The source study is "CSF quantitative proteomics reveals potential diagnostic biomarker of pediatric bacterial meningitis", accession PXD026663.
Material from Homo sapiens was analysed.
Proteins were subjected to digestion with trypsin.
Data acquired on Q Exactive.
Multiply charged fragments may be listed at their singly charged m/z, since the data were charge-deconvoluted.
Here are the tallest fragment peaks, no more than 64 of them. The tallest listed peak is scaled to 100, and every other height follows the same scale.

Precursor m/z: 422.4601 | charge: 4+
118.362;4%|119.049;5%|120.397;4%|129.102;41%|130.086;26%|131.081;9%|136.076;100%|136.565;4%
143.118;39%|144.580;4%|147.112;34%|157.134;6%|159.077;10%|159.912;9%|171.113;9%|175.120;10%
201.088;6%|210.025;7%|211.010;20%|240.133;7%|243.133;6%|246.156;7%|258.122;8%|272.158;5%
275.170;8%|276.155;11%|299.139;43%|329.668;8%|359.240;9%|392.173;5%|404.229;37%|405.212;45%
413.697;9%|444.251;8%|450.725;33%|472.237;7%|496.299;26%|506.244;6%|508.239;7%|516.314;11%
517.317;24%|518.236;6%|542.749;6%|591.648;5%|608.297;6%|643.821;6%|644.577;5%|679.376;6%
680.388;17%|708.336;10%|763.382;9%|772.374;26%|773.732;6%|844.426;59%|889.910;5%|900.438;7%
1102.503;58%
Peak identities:
147.112 y1
276.155 y2
506.244 y4
763.382 y6
900.438 y7
450.725 y7++
508.239 y8++
1102.503 y9
608.297 y10++
643.821 y11++
708.336 y12++
159.077 b2
272.158 b3
472.237 b5
129.102 y1-H2O
130.086 y1-NH3
542.749 y9-H2O++
131.081 a2
Sequence: TGLEAISN[Deamidated]HKETEEK
Assignment confidence: 0.98
Formula: C70H115N19O29; Backbone bonds with an ion: 11 of 14; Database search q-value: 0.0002; Protein's organism: Homo sapiens; Precursor neutral mass: 1685.811 Da; Stretches of unproven order: T1-G2, K10-E11, T12-E13